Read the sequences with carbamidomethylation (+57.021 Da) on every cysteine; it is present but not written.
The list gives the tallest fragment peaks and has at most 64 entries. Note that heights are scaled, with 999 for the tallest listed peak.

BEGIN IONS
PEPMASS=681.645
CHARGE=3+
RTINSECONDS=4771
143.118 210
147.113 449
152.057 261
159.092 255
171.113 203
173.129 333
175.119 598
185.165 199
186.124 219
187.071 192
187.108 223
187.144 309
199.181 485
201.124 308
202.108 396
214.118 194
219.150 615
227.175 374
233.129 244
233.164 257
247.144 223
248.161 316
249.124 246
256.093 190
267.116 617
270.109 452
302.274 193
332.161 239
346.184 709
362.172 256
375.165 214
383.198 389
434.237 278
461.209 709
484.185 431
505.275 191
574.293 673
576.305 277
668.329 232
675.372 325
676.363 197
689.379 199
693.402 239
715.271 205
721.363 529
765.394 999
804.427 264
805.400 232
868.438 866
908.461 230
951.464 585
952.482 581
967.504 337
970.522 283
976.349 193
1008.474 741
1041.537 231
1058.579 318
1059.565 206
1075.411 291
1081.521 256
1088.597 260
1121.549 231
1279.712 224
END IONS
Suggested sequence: EGSFPGDMTLGGEPYAWTK
Probability correct: 0.99
PTMs: none; Calculated mass: 2041.9091 Da; Bonds covered: 10 of 18; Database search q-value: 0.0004; From protein: Light harvesting complex protein (LHCP27, D7FKU2); Taxon: Ectocarpus siliculosus; Stretches of unproven order: E1-G2, S3-T9, G12-E13
Peak annotations: 765.394 (y6); 1008.474 (y9); 951.464 (y8); 270.109 (int PGD); 147.113 (y1); 383.198 (y6++); 248.161 (y2); 434.237 (y3); 159.092 (imm. W); 332.161 (int SFP); 668.329 (y5); 1121.549 (y10); 187.071 (b2); 505.275 (y4); 256.093 (b3-H2O)

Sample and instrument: Organism: Ectocarpus siliculosus. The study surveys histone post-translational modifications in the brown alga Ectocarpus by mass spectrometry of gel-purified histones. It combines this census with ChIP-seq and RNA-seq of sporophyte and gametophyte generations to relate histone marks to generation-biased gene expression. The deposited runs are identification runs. Conditions of this sample: strain: Ec32; material: histones from isolated nuclei; extract: acid-extracted histones, SDS-PAGE gel band, protease digest. The proteins were cleaved with trypsin. Data were collected with HCD fragmentation on Q Exactive HF-X.